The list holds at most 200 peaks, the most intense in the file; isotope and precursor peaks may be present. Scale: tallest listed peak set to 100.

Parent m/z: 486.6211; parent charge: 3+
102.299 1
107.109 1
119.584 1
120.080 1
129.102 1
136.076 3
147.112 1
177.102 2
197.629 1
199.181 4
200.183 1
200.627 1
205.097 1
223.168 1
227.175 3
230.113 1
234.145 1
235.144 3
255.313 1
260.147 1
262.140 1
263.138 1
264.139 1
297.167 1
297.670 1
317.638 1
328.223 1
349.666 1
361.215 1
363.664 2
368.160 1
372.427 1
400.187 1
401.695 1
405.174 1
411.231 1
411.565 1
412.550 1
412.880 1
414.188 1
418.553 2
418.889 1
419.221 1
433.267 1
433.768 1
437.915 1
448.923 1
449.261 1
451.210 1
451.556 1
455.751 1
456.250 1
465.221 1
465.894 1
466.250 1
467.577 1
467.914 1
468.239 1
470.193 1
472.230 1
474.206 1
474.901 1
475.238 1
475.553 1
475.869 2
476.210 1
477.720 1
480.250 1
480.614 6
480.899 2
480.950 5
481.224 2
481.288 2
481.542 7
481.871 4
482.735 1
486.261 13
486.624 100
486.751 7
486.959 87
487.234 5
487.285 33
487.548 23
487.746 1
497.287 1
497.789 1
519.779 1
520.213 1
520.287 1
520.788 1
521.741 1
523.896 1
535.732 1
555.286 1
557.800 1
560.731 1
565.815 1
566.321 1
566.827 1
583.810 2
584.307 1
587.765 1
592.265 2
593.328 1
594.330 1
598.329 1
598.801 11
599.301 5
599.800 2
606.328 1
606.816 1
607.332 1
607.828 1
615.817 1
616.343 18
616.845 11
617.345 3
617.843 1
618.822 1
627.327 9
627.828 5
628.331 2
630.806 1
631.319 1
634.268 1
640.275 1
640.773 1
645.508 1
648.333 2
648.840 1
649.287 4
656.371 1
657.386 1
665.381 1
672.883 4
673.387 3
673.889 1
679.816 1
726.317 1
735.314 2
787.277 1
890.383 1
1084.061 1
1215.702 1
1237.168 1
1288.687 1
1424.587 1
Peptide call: LLTHSGKKPYVSK (0.99)
Formula: C67H112N18O18; Monoisotopic mass: 1456.8402 Da; Matched intensity: 17%; Backbone bonds with an ion: 8 of 12; Observed mass: 1456.841 Da
Fragment ions: 147.11 is y1+; 234.15 is y2+; 593.33 is y5+; 297.17 is y5++; 361.22 is y6++; 497.29 is y9++; 565.82 is y10++; 616.34 is y11++; 411.23 is y11+++; 672.88 is y12++; 448.92 is y12+++; 227.18 is b2+; 328.22 is b3+; 433.27 is b8++; 656.37 is b12++; 129.10 is y1-H2O+; 607.33 is y11-H2O++; 199.18 is a2+; 480.61 is prec-H2O+++; 136.08 is immonium Y; 200.18 is a2+ 13C; 297.67 is y5++ 13C; 411.57 is y11+++ 13C; 433.77 is b8++ 13C; 449.26 is y12+++ 13C; 480.95 is prec-H2O+++ 13C; 481.29 is prec-H2O+++ 13C2; 497.79 is y9++ 13C; 566.32 is y10++ 13C; 566.83 is y10++ 13C2; 594.33 is y5+ 13C; 616.85 is y11++ 13C; 617.35 is y11++ 13C2; 617.84 is y11++ 13C3; 673.39 is y12++ 13C; 673.89 is y12++ 13C2

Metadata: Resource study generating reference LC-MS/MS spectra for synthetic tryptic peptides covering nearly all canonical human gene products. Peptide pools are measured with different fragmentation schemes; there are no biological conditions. Experimental condition: run type: standard. The experiment used HCD for fragmentation. The peptides are synthetic standards.